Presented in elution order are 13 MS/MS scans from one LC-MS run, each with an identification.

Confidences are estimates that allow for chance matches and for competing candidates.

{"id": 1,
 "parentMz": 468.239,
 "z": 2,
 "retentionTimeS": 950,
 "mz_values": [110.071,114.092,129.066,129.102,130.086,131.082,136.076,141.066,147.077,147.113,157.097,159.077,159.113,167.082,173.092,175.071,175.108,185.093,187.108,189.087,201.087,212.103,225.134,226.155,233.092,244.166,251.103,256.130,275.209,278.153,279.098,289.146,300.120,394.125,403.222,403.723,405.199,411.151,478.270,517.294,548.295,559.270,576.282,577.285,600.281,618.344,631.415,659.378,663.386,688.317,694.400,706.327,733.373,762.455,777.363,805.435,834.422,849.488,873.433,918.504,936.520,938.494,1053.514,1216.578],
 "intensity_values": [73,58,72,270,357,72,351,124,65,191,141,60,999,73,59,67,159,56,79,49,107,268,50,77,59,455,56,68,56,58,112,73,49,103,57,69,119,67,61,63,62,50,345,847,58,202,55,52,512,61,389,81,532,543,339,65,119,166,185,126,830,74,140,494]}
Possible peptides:
1) TTDTSSVPK (confidence 0.99)
Modified residues: none
Intensity explained: 22%
Protein: PR domain zinc finger protein 15 (PRDM15, P57071)
Organism: Homo sapiens
Precursor neutral mass: 934.463 Da
Fragment ions: 129.102 y_1-18, 130.086 y_1-17, 147.113 y_1, 175.108 a_2, 185.093 b_2-18, 226.155 y_2-18, 244.166 y_2, 300.120 b_3-18, 517.294 y_5, 618.344 y_6, 733.373 y_7, 834.422 y_8

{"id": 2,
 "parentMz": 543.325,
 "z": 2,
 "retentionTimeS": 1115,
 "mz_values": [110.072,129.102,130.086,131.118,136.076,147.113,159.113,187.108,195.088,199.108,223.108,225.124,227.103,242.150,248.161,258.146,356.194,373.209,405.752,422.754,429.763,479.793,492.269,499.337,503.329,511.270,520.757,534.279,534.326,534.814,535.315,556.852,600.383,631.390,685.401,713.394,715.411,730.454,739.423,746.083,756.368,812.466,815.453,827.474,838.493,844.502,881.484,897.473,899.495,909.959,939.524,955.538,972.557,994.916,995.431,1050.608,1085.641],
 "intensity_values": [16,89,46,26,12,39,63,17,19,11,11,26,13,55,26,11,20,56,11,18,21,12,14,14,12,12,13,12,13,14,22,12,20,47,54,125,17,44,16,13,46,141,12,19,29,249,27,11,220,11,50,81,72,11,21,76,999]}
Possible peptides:
1) LQNVQRVTK (confidence 0.99)
Modified residues: none
Intensity explained: 60%
Protein: Normal mucosa of esophagus-specific gene 1 protein (NMES1, Q9C002)
Organism: Homo sapiens
Precursor neutral mass: 1084.635 Da
Fragment ions: 129.102 y_1-18, 130.086 y_1-17, 147.113 y_1, 225.124 b_2-17, 242.150 b_2, 248.161 y_2, 356.194 b_3, 422.754 y_7^2, 503.329 y_4, 534.326 precursor-18^2, 534.814 precursor-17^2, 631.390 y_5, 730.454 y_6, 739.423 b_6, 827.474 y_7-17, 838.493 b_7, 844.502 y_7, 955.538 y_8-17, 972.557 y_8, 1085.641 precursor
Further peaks fit a co-eluting peptide: SVSRSPVPEK/2 at m/z 543.30, with 187.108 b_2, 373.209 y_3, 713.394 b_7, 812.466 y_7, 899.495 y_8

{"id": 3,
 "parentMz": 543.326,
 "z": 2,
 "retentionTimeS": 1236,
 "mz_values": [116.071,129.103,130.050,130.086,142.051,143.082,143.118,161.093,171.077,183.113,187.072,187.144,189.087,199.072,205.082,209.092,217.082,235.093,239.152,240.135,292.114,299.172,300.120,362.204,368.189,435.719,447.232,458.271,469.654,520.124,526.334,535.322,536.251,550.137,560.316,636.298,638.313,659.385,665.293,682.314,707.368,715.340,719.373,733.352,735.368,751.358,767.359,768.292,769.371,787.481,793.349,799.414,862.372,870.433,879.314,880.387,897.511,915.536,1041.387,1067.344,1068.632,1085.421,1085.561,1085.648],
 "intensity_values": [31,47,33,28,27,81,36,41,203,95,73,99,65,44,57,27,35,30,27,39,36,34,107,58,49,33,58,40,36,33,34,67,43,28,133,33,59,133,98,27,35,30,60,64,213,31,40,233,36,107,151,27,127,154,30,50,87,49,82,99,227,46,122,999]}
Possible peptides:
1) AVQKVIGTNR (confidence 0.90)
Modified residues: none
Intensity explained: 30%
Protein: Transforming growth factor-beta-induced protein ig-h3 (TGFBI, Q15582)
Organism: Homo sapiens
Precursor neutral mass: 1084.637 Da
Fragment ions: 143.118 a_2, 299.172 b_3, 447.232 y_4, 458.271 y_8^2, 526.334 b_5, 560.316 y_5, 659.385 y_6, 787.481 y_7, 915.536 y_8, 1085.648 precursor

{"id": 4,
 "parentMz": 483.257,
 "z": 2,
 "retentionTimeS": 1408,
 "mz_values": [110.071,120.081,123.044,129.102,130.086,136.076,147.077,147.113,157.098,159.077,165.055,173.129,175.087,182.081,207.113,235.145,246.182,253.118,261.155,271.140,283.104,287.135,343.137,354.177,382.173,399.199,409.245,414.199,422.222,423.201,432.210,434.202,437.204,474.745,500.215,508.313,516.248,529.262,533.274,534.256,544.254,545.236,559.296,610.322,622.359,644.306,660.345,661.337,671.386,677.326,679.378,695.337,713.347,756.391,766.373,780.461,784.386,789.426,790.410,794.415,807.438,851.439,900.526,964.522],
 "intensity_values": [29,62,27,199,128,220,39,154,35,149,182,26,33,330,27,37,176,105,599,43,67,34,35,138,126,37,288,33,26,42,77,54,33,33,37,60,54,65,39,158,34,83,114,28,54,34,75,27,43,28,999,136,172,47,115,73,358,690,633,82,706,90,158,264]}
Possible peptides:
1) SAQGNVYVK (confidence 0.99)
Modified residues: none
Intensity explained: 44%
Protein: RNA-binding protein 39 (RBM39, Q14498)
Organism: Homo sapiens
Precursor neutral mass: 964.499 Da
Fragment ions: 129.102 y_1-18, 130.086 y_1-17, 136.076 immonium Y, 147.113 y_1, 159.077 b_2, 246.182 y_2, 271.140 internal GNV, 287.135 b_3, 399.199 internal QGNV, 409.245 y_3, 434.202 internal GNVY, 474.745 precursor-17^2, 508.313 y_4, 622.359 y_5, 679.378 y_6, 790.410 y_7-17, 807.438 y_7
Further peaks fit a co-eluting peptide: SSKEPPSAY/2 at m/z 483.23, with 182.081 y_1, 253.118 y_2, 432.210 b_4, 437.204 y_4, 529.262 b_5, 534.256 y_5, 713.347 b_7, 784.386 b_8

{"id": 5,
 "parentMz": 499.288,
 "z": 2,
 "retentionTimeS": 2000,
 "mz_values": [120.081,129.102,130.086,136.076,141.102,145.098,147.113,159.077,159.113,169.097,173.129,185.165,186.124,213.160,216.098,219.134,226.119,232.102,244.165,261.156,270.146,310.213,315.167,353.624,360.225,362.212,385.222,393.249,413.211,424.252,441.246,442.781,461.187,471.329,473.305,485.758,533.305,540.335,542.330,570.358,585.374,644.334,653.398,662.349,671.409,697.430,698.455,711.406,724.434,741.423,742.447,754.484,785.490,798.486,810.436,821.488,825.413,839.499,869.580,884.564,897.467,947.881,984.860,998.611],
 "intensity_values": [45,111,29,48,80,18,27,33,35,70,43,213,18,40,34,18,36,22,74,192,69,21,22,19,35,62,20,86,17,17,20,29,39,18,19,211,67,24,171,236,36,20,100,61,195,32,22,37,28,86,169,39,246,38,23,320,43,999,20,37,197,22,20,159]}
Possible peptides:
1) SAPATPLVNK (confidence 0.99)
Modified residues: none
Intensity explained: 56%
Protein: Cordon-bleu protein-like 1 (COBLL1, Q53SF7)
Organism: Homo sapiens
Precursor neutral mass: 996.561 Da
Fragment ions: 129.102 y_1-18, 130.086 y_1-17, 141.102 internal AP-28, 147.113 y_1, 159.077 b_2, 169.097 internal AP, 185.165 internal LV-28, 213.160 internal LV, 261.156 y_2, 270.146 internal PAT, 310.213 internal PLV, 360.225 y_3, 473.305 y_4, 570.358 y_5, 653.398 y_6-18, 671.409 y_6, 724.434 y_7-18, 742.447 y_7, 821.488 y_8-18, 839.499 y_8

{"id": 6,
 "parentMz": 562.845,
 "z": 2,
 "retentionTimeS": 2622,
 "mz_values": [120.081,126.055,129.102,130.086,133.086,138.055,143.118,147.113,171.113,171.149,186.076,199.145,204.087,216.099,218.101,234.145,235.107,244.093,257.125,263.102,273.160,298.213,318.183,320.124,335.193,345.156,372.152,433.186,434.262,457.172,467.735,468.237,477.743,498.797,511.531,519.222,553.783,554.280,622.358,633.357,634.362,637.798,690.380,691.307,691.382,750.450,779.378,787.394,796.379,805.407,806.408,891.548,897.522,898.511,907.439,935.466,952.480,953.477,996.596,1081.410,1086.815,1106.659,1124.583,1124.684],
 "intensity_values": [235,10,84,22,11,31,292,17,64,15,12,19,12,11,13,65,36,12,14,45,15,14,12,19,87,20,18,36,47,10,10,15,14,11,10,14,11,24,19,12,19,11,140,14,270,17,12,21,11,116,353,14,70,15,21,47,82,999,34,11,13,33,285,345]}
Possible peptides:
1) KVFKQIFSK (confidence 0.90)
Modified residues: none
Intensity explained: 21%
Protein: Dihydroxyacetone phosphate acyltransferase (GNPAT, O15228)
Organism: Homo sapiens
Precursor neutral mass: 1123.675 Da
Fragment ions: 120.081 immonium F, 129.102 y_1-18, 130.086 y_1-17, 147.113 y_1, 234.145 y_2, 498.797 y_8^2, 622.358 y_5, 750.450 y_6, 891.548 b_7, 897.522 y_7, 996.596 y_8, 1124.684 precursor
Further peaks fit a co-eluting peptide: AVFDGAQVTSK/2 at m/z 561.79, with 171.113 b_2, 318.183 b_3, 335.193 y_3, 434.262 y_4, 633.357 y_6, 690.380 y_7, 805.407 y_8, 952.480 y_9

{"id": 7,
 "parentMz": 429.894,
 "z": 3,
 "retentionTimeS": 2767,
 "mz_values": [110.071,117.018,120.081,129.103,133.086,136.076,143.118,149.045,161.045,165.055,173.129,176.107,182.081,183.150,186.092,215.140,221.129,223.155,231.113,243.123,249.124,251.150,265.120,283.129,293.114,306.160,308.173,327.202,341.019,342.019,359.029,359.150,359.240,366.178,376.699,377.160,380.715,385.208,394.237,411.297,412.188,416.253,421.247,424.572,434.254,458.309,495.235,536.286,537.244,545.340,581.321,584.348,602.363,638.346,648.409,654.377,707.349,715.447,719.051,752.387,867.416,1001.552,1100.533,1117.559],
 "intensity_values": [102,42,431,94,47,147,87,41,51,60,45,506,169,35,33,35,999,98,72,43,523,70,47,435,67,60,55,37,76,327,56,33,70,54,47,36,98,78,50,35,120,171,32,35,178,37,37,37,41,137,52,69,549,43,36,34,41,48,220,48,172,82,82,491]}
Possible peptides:
1) AVHIDNGFMRK (confidence 0.99)
Modified residues: none
Intensity explained: 25%
Protein: GMP synthase [glutamine-hydrolyzing] (GMPS, P49915)
Organism: Homo sapiens
Precursor neutral mass: 1286.660 Da
Fragment ions: 110.071 immonium H, 120.081 immonium F, 129.103 y_1-18, 143.118 a_2, 308.173 b_3, 366.178 internal HID, 376.699 y_6^2, 434.254 y_3, 536.286 b_5, 581.321 y_4, 638.346 y_5, 707.349 b_7, 752.387 y_6, 867.416 y_7, 1100.533 y_9-17, 1117.559 y_9

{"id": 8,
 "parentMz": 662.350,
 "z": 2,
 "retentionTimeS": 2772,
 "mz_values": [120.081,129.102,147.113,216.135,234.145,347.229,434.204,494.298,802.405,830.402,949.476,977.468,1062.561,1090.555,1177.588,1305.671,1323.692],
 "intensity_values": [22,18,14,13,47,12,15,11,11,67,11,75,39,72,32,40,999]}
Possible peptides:
1) RVNETTEFLSK (confidence 0.90)
Modified residues: none
Intensity explained: 96%
Protein: Protein mono-ADP-ribosyltransferase PARP4 (PARP4, Q9UKK3)
Organism: Homo sapiens
Precursor neutral mass: 1322.685 Da
Fragment ions: 120.081 immonium F, 129.102 y_1-18, 147.113 y_1, 216.135 y_2-18, 234.145 y_2, 347.229 y_3, 494.298 y_4, 802.405 a_7, 830.402 b_7, 949.476 a_8, 977.468 b_8, 1062.561 a_9, 1090.555 b_9, 1177.588 b_10, 1323.692 precursor

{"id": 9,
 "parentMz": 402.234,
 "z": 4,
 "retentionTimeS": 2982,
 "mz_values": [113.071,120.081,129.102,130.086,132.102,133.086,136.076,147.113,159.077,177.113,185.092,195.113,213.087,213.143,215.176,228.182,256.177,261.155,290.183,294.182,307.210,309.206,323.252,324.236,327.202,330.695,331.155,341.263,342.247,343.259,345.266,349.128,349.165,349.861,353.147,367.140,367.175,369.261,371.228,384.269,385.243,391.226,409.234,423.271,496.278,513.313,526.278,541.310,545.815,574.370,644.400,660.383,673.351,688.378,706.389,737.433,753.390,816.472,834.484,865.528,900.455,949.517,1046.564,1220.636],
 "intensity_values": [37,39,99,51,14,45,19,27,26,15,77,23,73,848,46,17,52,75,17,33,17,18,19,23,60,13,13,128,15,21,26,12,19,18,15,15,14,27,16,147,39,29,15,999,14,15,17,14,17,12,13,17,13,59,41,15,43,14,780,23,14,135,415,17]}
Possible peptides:
1) RVINEEYKIWKK (confidence 0.90)
Modified residues: none
Intensity explained: 10%
Precursor neutral mass: 1604.907 Da
Fragment ions: 120.081 b_2-17^2, 129.102 y_1-18, 130.086 y_1-17, 136.076 immonium Y, 147.113 y_1, 228.182 a_2, 256.177 b_2, 341.263 a_3, 369.261 b_3, 574.370 y_4, 865.528 y_6, 1220.636 y_9-17

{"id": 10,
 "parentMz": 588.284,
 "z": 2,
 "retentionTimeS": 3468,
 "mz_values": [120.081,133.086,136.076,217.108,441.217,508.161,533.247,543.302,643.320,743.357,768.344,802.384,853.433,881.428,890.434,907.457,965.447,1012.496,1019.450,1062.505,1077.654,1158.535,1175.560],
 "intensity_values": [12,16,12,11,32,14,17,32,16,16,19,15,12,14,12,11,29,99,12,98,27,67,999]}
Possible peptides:
1) RNFDRAFSY (confidence 0.90)
Modified residues: none
Intensity explained: 70%
Protein: Protein numb homolog (NUMB, P49757)
Organism: Homo sapiens
Precursor neutral mass: 1174.553 Da
Fragment ions: 120.081 immonium F, 136.076 immonium Y, 533.247 b_4, 643.320 y_5, 743.357 b_6-17, 890.434 b_7-17, 907.457 b_7, 1019.450 y_8, 1175.560 precursor

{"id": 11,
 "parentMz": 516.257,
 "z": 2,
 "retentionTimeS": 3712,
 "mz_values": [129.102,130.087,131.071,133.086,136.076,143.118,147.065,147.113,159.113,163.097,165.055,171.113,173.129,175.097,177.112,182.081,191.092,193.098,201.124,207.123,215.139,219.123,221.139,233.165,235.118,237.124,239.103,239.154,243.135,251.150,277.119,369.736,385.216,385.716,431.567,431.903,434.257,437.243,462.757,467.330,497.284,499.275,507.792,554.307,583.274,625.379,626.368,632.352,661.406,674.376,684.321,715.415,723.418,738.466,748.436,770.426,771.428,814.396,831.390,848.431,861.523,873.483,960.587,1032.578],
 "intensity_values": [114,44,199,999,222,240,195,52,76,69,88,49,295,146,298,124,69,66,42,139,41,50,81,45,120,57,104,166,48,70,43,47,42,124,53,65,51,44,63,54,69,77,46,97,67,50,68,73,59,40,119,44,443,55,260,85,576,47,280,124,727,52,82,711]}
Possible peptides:
1) SLFTASDYK (confidence 0.90)
Modified residues: none
Intensity explained: 13%
Protein: Mortality factor 4-like protein 2 (MORF4L2, Q15014)
Organism: Homo sapiens
Precursor neutral mass: 1030.499 Da
Fragment ions: 129.102 y_1-18, 130.087 y_1-17, 136.076 immonium Y, 147.113 y_1, 173.129 a_2, 201.124 b_2, 583.274 y_5, 684.321 y_6, 831.390 y_7

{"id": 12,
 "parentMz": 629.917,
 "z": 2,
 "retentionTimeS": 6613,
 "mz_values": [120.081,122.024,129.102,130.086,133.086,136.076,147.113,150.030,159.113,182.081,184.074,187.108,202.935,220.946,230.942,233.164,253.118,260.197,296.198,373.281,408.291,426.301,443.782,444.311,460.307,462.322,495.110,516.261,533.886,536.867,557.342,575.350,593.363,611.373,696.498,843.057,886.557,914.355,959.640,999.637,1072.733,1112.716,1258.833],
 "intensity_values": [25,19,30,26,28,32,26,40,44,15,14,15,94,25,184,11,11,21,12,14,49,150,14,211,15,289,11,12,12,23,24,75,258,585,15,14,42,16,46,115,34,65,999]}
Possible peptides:
1) SVIGFRILLLK (confidence 0.90)
Modified residues: none
Intensity explained: 41%
Precursor neutral mass: 1257.819 Da
Fragment ions: 120.081 immonium F, 129.102 y_1-18, 130.086 y_1-17, 147.113 y_1, 159.113 a_2, 187.108 b_2, 260.197 y_2, 373.281 y_3, 443.782 b_8^2, 536.867 y_9^2, 886.557 b_8, 959.640 y_8, 999.637 b_9, 1072.733 y_9, 1112.716 b_10, 1258.833 precursor

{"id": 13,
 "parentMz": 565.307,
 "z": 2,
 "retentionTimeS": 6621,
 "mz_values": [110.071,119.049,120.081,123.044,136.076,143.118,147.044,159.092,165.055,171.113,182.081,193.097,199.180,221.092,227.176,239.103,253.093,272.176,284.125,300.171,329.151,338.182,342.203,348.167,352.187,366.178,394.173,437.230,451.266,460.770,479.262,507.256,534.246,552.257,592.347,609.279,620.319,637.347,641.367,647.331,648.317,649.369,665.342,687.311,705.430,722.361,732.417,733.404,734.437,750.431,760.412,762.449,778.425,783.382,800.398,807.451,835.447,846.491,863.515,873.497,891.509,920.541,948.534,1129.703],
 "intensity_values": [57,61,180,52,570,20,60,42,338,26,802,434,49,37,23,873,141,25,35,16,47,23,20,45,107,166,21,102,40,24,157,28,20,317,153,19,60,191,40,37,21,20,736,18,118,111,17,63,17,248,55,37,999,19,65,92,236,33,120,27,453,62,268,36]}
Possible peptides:
1) WLHDIILGY (confidence 0.99)
Modified residues: none
Intensity explained: 73%
Protein: RNA helicase aquarius (AQR, O60306)
Organism: Homo sapiens
Precursor neutral mass: 1128.599 Da
Fragment ions: 110.071 immonium H, 136.076 immonium Y, 143.118 internal LG-28, 159.092 immonium W, 171.113 internal LG, 182.081 y_1, 199.180 internal II-28, 221.092 y_2-18, 227.176 internal II, 239.103 y_2, 253.093 internal HD, 272.176 a_2, 300.171 b_2, 342.203 internal DII, 352.187 y_3, 366.178 internal LHD, 437.230 b_3, 479.262 internal LHDI, 534.246 b_4-18, 552.257 b_4, 637.347 a_5, 647.331 b_5-18, 665.342 b_5, 750.431 a_6, 760.412 b_6-18, 778.425 b_6, 863.515 a_7, 873.497 b_7-18, 891.509 b_7, 920.541 a_8, 948.534 b_8

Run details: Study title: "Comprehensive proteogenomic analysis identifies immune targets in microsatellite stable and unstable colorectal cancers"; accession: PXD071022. The biological source of the sample is Homo sapiens. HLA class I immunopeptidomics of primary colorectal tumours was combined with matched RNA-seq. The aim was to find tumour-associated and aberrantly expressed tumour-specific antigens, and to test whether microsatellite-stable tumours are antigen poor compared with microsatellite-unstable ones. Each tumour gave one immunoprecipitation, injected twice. Recorded for this sample: material: primary tumor tissue (colon); clinical group: colorectal adenocarcinoma; extract: HLA class I peptides (W6/32 immunoprecipitation). No digest: the peptides were measured without adding a protease. MS instrument: Orbitrap Ascend.